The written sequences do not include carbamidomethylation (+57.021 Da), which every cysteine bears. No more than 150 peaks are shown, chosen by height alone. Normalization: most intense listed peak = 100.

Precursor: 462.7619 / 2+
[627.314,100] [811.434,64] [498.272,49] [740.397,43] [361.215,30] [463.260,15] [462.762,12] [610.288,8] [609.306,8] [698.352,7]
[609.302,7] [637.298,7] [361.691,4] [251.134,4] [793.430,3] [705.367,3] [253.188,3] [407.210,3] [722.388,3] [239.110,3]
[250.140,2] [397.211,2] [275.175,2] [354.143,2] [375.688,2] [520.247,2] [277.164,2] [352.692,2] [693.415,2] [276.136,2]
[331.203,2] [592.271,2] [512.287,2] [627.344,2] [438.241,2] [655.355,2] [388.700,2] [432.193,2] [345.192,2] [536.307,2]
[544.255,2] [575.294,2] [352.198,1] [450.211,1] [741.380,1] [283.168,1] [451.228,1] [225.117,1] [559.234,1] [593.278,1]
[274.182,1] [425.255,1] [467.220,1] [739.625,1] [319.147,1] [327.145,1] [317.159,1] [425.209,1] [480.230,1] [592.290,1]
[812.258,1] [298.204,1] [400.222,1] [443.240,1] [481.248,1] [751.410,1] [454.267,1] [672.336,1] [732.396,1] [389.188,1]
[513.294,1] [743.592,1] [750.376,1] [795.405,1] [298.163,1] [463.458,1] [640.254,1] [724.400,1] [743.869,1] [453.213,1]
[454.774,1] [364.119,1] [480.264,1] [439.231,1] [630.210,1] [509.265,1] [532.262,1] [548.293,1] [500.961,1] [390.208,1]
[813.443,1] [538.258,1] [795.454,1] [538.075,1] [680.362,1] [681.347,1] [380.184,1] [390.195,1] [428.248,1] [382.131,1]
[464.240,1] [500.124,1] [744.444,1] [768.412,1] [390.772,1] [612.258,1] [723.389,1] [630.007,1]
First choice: LAIEHSVR (confident)
Chemical formula: C40H69N13O12
Theoretical neutral mass: 923.5189 Da
Mass error: -10.4 ppm
Matched intensity: 68%
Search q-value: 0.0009
Measured neutral mass: 923.509 Da
Order taken from the database: V7-R8
Ions assigned: 274.182 y2, 361.215 y3, 498.272 y4, 627.314 y5, 740.397 y6, 811.434 y7, 480.264 y4-H2O, 481.248 y4-NH3, 609.306 y5-H2O, 610.288 y5-NH3, 722.388 y6-H2O, 397.211 y7-H2O++, 732.396 b7-H2O, 462.762 p++, 451.228 internal AIEH, 467.220 internal IEHS, 723.389 y6-H2O 13C

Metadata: The enzyme used for digestion was trypsin.